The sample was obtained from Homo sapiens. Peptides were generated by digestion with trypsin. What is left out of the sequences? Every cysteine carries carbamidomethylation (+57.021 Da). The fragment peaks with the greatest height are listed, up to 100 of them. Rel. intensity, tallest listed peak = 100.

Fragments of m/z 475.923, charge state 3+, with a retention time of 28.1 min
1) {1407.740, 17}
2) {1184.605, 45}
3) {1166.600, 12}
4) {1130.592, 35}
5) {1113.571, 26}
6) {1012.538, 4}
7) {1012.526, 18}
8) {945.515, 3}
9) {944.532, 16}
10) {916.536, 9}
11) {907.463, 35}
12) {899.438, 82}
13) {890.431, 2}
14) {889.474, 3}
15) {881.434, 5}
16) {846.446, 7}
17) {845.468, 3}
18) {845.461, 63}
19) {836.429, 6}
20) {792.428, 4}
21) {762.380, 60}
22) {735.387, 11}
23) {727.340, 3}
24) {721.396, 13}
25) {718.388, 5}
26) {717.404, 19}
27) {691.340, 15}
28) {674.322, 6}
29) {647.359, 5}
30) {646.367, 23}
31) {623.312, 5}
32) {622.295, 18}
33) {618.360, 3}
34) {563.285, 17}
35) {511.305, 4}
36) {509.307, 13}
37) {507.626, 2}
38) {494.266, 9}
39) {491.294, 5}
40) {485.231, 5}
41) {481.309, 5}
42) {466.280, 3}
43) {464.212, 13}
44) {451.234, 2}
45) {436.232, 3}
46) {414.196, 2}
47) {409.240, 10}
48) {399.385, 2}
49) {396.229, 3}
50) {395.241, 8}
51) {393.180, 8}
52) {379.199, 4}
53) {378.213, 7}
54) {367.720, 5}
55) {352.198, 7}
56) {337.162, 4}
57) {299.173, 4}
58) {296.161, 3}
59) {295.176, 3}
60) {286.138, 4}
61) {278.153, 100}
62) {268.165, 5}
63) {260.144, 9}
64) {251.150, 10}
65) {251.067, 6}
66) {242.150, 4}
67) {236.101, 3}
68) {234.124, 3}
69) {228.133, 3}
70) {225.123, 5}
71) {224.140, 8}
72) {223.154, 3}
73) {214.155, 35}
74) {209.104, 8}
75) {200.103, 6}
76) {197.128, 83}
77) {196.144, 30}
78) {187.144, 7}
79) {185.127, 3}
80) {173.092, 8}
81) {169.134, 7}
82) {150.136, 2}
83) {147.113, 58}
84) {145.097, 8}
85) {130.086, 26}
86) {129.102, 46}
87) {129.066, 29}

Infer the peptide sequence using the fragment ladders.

The precursor ion (m/z 475.923, charge 3+) has a neutral mass of 1424.747 Da.

y series | from C-terminus | start H2O + H+ (19.018):
y1 147.113: +128.095 = K
y2 278.153: +131.040 = M
y3 393.180: +115.027 = D
y4 464.212: +71.032 = A
y5 563.285: +99.073 = V
y6 691.340: +128.055 = Q
y7 762.380: +71.040 = A
y8 899.438: +137.058 = H
y9 1012.526: +113.088 = L/I
y10 1113.571: +101.045 = T
y11 1184.605: +71.034 = A
Beyond the last y ion, up to the whole peptide (MH+): 241.15 = possibly L/I + Q

Result: <241.15>ATLHAQVADMK, incomplete where a mass is shown. L = Leu or Ile.

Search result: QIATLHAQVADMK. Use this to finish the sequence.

QI accounts for the 241.15 gap (calc. 241.143).
Calculated mass 1424.745 Da; observed 1424.747 Da.

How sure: 99%
Fragment ions: 278.153 y2, 899.438 y8, 845.461 b8-H2O, 762.380 y7, 147.113 y1, 129.102 y1-H2O, 1184.605 y11, 1130.592 b11-H2O, 214.155 a2, 130.086 y1-NH3, 1113.571 y10, 646.367 b6-H2O, 717.404 b7-H2O, 1012.526 y9, 563.285 y5, 944.532 b9-H2O, 691.340 y6, 464.212 y4, 509.307 b5-H2O, 1166.600 y11-H2O, 251.150 internal LH, 260.144 y2-H2O, 145.097 internal AT-CO, 209.104 internal HA, 393.180 y3, 173.092 internal AT, 224.140 b2-H2O, 846.446 b8-NH3, 352.198 internal TLH, 200.103 internal AQ, 674.322 y6-NH3, 225.123 b2-NH3, 881.434 y8-H2O, 718.388 b7-NH3, 242.150 b2, 299.173 internal AQV, 337.162 internal HAQ, 286.138 internal VAD, 295.176 b3-H2O, 296.161 b3-NH3, 185.127 internal IA, 945.515 b9-NH3, 223.154 internal LH-CO, 436.232 internal HAQV, 228.133 internal QV, 414.196 internal QVAD